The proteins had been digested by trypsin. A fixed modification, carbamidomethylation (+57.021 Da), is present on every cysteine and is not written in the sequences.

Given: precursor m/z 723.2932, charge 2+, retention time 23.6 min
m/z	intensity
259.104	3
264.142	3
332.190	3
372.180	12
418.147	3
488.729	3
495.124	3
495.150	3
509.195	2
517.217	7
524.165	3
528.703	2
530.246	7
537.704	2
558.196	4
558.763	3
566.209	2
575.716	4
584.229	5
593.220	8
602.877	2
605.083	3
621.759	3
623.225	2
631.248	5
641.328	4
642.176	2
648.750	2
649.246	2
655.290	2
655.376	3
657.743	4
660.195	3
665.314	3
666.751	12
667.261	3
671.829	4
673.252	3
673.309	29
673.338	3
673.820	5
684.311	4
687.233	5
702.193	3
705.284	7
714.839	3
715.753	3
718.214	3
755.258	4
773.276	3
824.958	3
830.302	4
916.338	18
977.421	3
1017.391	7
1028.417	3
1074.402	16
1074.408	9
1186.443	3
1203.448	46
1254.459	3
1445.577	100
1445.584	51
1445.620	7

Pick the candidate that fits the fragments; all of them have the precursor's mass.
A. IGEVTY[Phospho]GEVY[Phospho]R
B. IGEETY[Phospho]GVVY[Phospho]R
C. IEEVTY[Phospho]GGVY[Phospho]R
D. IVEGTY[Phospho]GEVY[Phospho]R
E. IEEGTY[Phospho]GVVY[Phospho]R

E, that is, IEEGTY[Phospho]GVVY[Phospho]R. Matched b and y ions per candidate: 4 for A, 11 for B, 9 for C, 4 for D and 15 for E.

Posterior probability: 0.99
What each peak is: b3 at 372.180 | y2 at 418.147 | y7++ at 509.195 | y3 at 517.217 | y8-H2O++ at 528.703 | b5 at 530.246 | y8++ at 537.704 | y9-H2O++ at 593.220 | y10-H2O++ at 657.743 | y10++ at 666.751 | y5 at 673.309 | b6-H2O at 755.258 | b6 at 773.276 | b7 at 830.302 | y6 at 916.338 | y7 at 1017.391 | b9 at 1028.417 | y8 at 1074.408 | y9-NH3 at 1186.443 | y9 at 1203.448 | p at 1445.577